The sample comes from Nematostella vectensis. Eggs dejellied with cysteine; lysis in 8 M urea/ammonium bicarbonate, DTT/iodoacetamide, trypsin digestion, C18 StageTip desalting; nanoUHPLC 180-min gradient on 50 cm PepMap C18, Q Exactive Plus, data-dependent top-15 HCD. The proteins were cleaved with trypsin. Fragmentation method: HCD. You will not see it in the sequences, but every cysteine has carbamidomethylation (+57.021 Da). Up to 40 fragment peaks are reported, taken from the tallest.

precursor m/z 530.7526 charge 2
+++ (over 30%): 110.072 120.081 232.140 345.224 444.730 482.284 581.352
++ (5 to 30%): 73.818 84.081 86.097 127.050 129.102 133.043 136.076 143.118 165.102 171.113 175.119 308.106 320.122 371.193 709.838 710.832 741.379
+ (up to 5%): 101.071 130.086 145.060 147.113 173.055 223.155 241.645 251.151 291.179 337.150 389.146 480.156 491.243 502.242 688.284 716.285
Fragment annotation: 175.119 y1, 232.140 y2, 345.224 y3, 482.284 y4, 241.645 y4²⁺, 581.352 y5, 291.179 y5²⁺, 741.379 y6, 371.193 y6²⁺, 444.730 y7²⁺, 502.242 y8²⁺, 173.055 b2, 320.122 b3, 480.156 b4, 716.285 b6, 145.060 a2, 688.284 a6, 143.118 int(IG-CO), 171.113 int(IG), 223.155 int(HI-CO), 251.151 int(HI), 308.106 int(FC), 86.097 imm. L/I, 110.072 imm. H, 120.081 imm. F, 133.043 imm. C(cam)
Possible sequences:
- GDFCVHIGR (confidence 99%)
Explained intensity: 80%
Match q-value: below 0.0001
Protein match: nucleoside-diphosphate kinase (NEMVEDRAFT_v1g115087, A7SE67)
Protein positions: 118-126
Organism: Nematostella vectensis
Observed mass: 1059.491 Da
Residues the ladder does not order: none